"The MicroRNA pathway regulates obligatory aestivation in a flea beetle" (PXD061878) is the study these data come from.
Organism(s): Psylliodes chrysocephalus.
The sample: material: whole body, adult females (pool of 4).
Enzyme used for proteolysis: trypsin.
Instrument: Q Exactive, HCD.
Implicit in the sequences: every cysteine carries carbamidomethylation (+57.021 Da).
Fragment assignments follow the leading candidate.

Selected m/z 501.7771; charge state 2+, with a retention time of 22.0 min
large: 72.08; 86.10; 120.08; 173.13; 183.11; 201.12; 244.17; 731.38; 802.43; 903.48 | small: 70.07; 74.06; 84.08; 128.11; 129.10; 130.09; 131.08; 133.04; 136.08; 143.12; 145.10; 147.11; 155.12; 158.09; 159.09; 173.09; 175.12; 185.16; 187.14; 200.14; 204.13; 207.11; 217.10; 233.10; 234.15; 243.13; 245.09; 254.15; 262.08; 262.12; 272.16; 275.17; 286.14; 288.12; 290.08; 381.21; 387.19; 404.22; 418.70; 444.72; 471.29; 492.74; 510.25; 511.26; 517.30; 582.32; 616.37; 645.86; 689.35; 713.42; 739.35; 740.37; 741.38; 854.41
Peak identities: y1 at 147.11, y2 at 204.13, y3 at 275.17, y4 at 404.22, y5 at 517.30, y6 at 616.37, y7 at 731.38, y8 at 802.43, y9 at 903.48, b2 at 201.12, b3 at 272.16, b4 at 387.19, y1-H2O at 129.10, y1-NH3 at 130.09, b2-H2O at 183.11, b3-H2O at 254.15, a2 at 173.13, a3 at 244.17, int TA-CO at 145.10, int TA at 173.09, int IE at 243.13, int ADV at 286.14, int TAD at 288.12, Imm-V at 72.08, Imm-T at 74.06, Imm-K-NH3 at 84.08, Imm-L/I at 86.10
Best candidate: VTADVIEAGK [0.99]
Modifications: none; Molecular formula: C43H75N11O16; Calculated monoisotopic mass: 1001.5393 Da; Error: +0.3 ppm; Bond coverage: 9 of 9; Taxon: Psylliodes chrysocephalus; Observed mass: 1001.540 Da